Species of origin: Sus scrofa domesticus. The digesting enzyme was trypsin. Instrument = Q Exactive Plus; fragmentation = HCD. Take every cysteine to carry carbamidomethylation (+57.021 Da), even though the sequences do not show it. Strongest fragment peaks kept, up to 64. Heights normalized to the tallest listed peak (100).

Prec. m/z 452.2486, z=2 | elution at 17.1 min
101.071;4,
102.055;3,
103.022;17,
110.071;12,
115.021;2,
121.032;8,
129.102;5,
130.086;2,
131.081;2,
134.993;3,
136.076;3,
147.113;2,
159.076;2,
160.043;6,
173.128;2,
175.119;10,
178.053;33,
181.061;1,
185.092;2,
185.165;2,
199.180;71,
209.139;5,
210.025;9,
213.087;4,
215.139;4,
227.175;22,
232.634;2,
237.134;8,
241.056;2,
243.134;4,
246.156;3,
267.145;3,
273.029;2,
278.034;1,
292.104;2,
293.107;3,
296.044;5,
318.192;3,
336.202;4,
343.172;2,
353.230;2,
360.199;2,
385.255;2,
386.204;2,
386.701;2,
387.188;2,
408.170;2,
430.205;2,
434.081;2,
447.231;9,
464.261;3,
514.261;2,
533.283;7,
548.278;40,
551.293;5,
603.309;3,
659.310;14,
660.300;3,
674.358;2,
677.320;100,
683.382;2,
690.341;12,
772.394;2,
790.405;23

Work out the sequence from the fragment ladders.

For precursor m/z 452.2486 and charge 2+: neutral mass 902.483 Da.

y series | from C-terminus | start H2O + H+ (19.018):
y1 175.119: +156.101 = R
y2 246.156: +71.037 = A
y3 360.199: +114.043 = N
y4 447.231: +87.032 = S
y5 548.278: +101.047 = T
y6 677.320: +129.042 = E
y7 790.405: +113.085 = L/I
MH+ exceeds the last y ion by 113.08, corresponding to L/I

Answer: the peptide is LLETSNAR, with calculated mass 902.482 Da. Note that the steps do not separate L from I.

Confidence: near certain
Fragment matches: 102.055 [immonium E]; 175.119 [y1]; 199.180 [a2]; 215.139 [internal-LE-CO]; 227.175 [b2]; 243.134 [internal-LE]; 246.156 [y2]; 343.172 [y3-NH3]; 360.199 [y3]; 386.701 [y7-H2O^2]; 430.205 [y4-NH3]; 447.231 [y4]; 548.278 [y5]; 659.310 [y6-H2O]; 660.300 [y6-NH3]; 677.320 [y6]; 772.394 [y7-H2O]; 790.405 [y7]
Probably mixed in: HVVQSISAQQEK, 3+, precursor 451.91. Ions: 147.113 [y1]; 237.134 [b2]; 336.202 [b3]; 464.261 [b4]; 551.293 [b5]; 603.309 [y5]; 690.341 [y6]